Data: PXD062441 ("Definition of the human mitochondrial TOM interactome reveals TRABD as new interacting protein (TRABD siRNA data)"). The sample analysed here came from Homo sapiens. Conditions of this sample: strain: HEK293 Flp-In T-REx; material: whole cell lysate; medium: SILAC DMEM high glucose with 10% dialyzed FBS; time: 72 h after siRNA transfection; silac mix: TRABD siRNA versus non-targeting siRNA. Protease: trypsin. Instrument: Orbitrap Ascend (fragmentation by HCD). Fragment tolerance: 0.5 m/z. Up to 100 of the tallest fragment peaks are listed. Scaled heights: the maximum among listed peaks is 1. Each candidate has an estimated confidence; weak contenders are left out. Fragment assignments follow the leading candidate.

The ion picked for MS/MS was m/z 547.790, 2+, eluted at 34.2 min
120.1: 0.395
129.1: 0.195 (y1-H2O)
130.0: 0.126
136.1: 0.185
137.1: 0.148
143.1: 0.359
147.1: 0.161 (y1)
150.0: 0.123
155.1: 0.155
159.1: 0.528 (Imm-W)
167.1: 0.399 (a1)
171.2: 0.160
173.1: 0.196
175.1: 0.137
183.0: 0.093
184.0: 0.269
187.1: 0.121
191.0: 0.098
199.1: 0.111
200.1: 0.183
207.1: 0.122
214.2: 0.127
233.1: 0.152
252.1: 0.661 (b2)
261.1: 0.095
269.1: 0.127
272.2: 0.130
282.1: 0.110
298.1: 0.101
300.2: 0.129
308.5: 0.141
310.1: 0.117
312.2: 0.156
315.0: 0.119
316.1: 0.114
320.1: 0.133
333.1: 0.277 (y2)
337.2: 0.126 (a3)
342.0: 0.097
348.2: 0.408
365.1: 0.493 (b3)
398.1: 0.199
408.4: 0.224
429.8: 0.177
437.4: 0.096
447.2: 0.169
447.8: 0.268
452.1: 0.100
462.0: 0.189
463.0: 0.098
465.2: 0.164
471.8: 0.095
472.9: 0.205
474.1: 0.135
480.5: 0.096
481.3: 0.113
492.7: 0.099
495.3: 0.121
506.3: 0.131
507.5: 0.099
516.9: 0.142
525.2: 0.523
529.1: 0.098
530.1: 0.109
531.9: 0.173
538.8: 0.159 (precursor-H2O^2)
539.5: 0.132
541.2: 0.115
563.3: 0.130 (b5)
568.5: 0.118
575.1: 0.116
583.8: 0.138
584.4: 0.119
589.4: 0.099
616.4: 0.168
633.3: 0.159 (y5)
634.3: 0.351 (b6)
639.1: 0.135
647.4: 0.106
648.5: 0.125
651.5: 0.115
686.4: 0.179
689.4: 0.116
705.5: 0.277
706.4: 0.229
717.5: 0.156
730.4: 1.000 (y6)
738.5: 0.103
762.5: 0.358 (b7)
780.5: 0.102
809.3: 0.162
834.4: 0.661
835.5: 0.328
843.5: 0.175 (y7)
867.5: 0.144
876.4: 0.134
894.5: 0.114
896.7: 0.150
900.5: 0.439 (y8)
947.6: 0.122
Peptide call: (cam)-HGIPTAQWK
Reliability: medium
Close rivals: H(cam)GIPTAQWK (very low)
Same sequence; the site is what is uncertain.
Protein: Trifunctional purine biosynthetic protein adenosine-3 (GART, P22102) | Species: Homo sapiens | Observed mass: 1093.565 Da